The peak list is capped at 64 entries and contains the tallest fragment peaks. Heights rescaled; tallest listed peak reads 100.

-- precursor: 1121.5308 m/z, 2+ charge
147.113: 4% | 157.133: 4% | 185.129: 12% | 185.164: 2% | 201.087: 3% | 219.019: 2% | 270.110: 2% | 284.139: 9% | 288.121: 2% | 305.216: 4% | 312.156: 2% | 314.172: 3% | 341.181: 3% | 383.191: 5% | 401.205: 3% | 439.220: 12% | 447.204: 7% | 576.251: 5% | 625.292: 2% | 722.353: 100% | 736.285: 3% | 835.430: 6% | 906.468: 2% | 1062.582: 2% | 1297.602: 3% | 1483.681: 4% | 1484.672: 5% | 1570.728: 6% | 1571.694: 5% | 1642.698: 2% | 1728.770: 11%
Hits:
#1 LAESLSASGEFEDAIPWYEK	confident, 99%
Modifications: none | Chemical formula: C102H148N22O35 | Error: -0.3 ppm | Intensity explained: 89% | Protein match: TPR repeat-containing protein YpiA (ypiA, P54389) | Residues the ladder does not order: L1-A2, S6-A7, G9-E10, F11-D13, Y18-E19
Ions assigned:
147.113,y1
157.133,a2
185.129,b2
201.087,internal AE
270.110,internal AES-H2O
284.139,internal PW
288.121,internal AES
314.172,b3
383.191,b4-H2O
401.205,b4
439.220,y3
447.204,internal PWY
576.251,internal PWYE
625.292,y4
722.353,y5
835.430,y6
906.468,y7
1297.602,y10
1483.681,y12
1484.672,y12 isotope
1570.728,y13
1728.770,y15

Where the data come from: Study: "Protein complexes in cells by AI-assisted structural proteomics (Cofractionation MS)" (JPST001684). The sample is from Bacillus subtilis subsp. subtilis str. 168. Protein cleavage by trypsin. Data were collected on Q Exactive.